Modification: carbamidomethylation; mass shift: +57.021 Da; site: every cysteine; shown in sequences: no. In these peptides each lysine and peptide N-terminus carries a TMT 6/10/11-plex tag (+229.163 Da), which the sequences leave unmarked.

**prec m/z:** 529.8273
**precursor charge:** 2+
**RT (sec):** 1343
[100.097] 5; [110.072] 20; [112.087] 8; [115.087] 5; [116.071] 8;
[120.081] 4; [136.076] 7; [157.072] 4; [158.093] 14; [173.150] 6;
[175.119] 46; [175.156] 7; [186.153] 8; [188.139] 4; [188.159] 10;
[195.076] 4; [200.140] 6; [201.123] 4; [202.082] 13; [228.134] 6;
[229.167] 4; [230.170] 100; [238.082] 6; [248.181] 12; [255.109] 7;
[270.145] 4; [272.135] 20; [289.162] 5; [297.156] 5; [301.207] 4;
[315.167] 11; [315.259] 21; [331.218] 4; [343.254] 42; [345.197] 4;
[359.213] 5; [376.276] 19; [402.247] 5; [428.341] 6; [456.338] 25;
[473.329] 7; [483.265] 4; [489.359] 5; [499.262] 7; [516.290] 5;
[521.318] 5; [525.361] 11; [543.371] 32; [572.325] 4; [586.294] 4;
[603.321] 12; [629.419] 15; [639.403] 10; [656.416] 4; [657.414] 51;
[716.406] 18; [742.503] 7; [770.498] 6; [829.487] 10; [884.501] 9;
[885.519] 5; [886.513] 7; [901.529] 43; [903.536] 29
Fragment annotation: whole tag (230.170), b4 (657.414), y1 (175.119), b1 (343.254), b3 (543.371), b2 (456.338), a1 (315.259), y2-NH3 (272.135), y6 (716.406), a4 (629.419), y1-NH3 (158.093), int SN (202.082), y5 (603.321), b3-H2O (525.361), int ISN (315.167), b4-H2O (639.403), imm R-NH3 (112.087), y4-NH3 (499.262), a5 (742.503), int NI (228.134), a2 (428.341), b5 (770.498), int NI-CO (200.140), y2 (289.162), int ISN-H2O (297.156), y3 (402.247), y4 (516.290), p-NH3²⁺ (521.318), int IS (201.123), y5-NH3 (586.294)
Top hit: LISNINR, firm, 99%
Modified residues: only the fixed ones
Calculated monoisotopic mass: 1057.6447 Da
Error: -4.4 ppm
Intensity explained: 64%
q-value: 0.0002
Organism: Danio rerio
Residues whose order the peaks leave open: none

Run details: Organism(s): Danio rerio. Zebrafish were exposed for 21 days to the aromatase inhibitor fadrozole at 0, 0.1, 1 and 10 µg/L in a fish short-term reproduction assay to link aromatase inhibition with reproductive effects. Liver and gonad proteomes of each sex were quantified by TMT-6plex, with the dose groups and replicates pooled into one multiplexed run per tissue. Sample details: material: testis; time: 21 days exposure. The digestion used trypsin. These spectra were measured on Q Exactive.